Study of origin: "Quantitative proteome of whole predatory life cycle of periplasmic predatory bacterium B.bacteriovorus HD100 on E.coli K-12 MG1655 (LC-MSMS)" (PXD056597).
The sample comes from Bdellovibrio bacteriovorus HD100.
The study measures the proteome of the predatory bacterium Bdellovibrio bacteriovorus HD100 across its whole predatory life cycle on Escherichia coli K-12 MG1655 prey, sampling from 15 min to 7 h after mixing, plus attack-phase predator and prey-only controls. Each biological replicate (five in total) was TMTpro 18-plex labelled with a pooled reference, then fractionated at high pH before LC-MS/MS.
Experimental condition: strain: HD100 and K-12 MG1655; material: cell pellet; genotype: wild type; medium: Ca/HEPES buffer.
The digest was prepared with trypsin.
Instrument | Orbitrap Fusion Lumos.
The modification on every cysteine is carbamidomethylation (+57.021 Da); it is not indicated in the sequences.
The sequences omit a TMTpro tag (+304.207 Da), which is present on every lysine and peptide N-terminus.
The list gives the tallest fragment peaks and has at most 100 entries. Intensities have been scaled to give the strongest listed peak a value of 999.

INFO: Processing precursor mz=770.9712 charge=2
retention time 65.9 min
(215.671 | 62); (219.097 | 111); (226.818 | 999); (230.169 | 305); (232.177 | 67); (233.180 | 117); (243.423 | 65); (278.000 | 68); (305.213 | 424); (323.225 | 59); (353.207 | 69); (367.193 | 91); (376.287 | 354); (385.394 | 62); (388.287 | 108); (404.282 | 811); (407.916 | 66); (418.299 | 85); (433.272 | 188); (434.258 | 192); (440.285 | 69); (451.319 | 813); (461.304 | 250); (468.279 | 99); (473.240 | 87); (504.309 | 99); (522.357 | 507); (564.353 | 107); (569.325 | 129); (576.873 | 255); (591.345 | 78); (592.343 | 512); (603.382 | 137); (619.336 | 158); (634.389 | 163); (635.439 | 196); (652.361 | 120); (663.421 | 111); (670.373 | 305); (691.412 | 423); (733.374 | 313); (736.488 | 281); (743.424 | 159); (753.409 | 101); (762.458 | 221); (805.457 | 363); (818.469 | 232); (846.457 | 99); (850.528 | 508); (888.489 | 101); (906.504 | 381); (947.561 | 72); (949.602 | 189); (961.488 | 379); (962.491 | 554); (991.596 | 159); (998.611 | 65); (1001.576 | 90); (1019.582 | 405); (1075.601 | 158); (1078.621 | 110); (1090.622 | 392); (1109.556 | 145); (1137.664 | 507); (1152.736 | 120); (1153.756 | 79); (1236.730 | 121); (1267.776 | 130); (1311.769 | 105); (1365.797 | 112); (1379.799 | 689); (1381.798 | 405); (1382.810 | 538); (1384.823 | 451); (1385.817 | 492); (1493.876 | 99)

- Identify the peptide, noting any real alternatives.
  VGMVNTLAK (99%)

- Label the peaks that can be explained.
  451.319 y1 +K, 522.357 y2 +A, 635.439 y3 +L, 736.488 y4 +T, 850.528 y5 +N, 949.602 y6 +V, 1137.664 y8 +GM, 404.282 b1 +V, 461.304 b2 +G, 592.343 b3 +M, 691.412 b4 +V, 805.457 b5 +N, 906.504 b6 +T, 1019.582 b7 +L, 1090.622 b8 +A, 888.489 b6-H2O, 1001.576 b7-H2O, 376.287 a1, 564.353 a3, 663.421 a4, 991.596 a7, 762.458 prec-NH3++, 305.213 whole tag
Probably co-isolated: EGQNLDFVGGAE (2+, m/z 770.38): 219.097 y2, 619.336 b3, 733.374 b4, 846.457 b5, 961.488 b6